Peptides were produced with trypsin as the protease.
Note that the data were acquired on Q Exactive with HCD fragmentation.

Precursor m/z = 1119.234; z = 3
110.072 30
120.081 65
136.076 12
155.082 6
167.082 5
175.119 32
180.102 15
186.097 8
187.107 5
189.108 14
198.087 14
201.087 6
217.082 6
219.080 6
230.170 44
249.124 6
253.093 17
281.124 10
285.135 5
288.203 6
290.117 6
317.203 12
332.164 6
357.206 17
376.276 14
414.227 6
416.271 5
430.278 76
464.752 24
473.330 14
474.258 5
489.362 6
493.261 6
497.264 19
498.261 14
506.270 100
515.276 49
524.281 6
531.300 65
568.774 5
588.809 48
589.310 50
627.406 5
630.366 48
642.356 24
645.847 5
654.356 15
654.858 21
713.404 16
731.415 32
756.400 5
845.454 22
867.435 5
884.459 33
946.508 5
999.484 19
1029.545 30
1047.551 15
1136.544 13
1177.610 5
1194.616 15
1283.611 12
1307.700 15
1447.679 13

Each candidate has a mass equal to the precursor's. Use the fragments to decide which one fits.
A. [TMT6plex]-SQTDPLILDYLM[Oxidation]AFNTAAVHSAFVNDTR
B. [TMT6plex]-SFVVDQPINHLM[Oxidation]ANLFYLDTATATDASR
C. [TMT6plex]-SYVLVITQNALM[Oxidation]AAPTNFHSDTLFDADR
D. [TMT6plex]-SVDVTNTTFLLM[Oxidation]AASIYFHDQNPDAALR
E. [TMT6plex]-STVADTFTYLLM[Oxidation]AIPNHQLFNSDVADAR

D, which is [TMT6plex]-SVDVTNTTFLLM[Oxidation]AASIYFHDQNPDAALR.

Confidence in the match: near certain
Peaks accounted for: immonium H 110.072 | immonium F 120.081 | immonium Y 136.076 | y1+ 175.119 | int(M[Oxidation]A) 219.080 | whole tag 230.170 | int(TF) 249.124 | int(HD) 253.093 | int(FH) 285.135 | y2+ 288.203 | int(M[Oxidation]AA) 290.117 | b1+ 317.203 | int(LM[Oxidation]A) 332.164 | b2+ 416.271 | y4+ 430.278 | b3+ 531.300 | y10++ 568.774 | b4+ 630.366 | y6+ 642.356 | b5-H2O+ 713.404 | b5+ 731.415 | y7+ 756.400 | b6+ 845.454 | y8-NH3+ 867.435 | y8+ 884.459 | b7+ 946.508 | y9+ 999.484 | b8-H2O+ 1029.545 | b8+ 1047.551 | y10+ 1136.544 | b9+ 1194.616 | y11+ 1283.611 | b10+ 1307.700